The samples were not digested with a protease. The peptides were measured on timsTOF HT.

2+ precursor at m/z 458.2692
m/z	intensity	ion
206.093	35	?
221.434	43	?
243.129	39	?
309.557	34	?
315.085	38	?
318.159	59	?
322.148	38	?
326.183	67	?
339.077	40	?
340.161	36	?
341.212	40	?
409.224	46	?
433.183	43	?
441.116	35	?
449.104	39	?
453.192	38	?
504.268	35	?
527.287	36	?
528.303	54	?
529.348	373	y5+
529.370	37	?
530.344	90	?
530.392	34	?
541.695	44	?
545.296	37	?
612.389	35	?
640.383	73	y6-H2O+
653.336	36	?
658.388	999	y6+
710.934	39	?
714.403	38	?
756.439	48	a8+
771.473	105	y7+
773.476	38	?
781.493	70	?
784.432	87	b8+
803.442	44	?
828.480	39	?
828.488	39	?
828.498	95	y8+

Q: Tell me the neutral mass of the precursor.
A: That works out to 914.524 Da: (m/z − 1.00728) × 2.

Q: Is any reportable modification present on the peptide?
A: None to report.

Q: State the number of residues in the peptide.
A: 9 amino acid residues.

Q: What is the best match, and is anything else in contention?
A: SGLEARVAL, confident, 99%

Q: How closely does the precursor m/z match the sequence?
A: Calc. m/z 458.2665, error +5.8 ppm.

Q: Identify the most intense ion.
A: The peak at m/z 658.388 belongs to y6+, i.e. the last 6 residues (EARVAL), charge 1+.

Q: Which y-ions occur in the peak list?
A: y5, y6, y7 and y8.